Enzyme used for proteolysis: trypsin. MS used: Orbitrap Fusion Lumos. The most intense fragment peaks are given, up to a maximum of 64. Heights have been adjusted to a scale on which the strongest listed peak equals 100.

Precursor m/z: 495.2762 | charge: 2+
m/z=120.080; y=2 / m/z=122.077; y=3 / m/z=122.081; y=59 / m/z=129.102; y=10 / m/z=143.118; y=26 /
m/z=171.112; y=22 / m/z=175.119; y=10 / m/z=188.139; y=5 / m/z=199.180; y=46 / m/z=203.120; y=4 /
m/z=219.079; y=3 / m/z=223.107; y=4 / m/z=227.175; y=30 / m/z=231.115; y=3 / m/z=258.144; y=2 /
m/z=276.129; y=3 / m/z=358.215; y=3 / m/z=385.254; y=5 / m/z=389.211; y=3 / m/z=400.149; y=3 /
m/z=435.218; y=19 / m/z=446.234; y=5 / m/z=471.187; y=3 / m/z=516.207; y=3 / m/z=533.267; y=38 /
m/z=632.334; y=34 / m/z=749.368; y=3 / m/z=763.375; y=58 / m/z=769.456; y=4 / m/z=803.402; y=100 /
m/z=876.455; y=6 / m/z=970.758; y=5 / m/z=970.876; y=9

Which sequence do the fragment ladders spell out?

Taking the precursor at m/z 495.2762 with its charge of 2+, we get a neutral mass of 988.538 Da.

Series: y; read from: C-terminus; start: water plus a proton (19.018):
y? 389.211: +370.193 = residues left unassigned
y? 446.234: +57.023 = G
y? 533.267: +87.033 = S
y? 632.334: +99.067 = V
y? 763.375: +131.041 = M
y? 876.455: +113.080 = L/I
Taking the last y ion from MH+ leaves 113.09 = L/I

The b series goes from the N-terminus, and its starting value is a proton (1.007):
b2 227.175: +226.168 = a gap consistent with L/I + L/I
b3 358.215: +131.040 = M

That gives LLMVSG{370.193}; these steps do not settle the rest. Each L may be isoleucine.

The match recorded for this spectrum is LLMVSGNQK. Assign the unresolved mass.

370.193 = NQK (calculated 370.196)
The whole peptide comes to 988.538 Da, against 988.538 measured.

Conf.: 99%
Labelled peaks: 129.102 is y1-18; 199.180 is a2; 203.120 is internal-MV-28; 227.175 is b2; 231.115 is internal-MV; 258.144 is y2-17; 358.215 is b3; 389.211 is y3; 446.234 is y4; 533.267 is y5; 632.334 is y6; 763.375 is y7; 876.455 is y8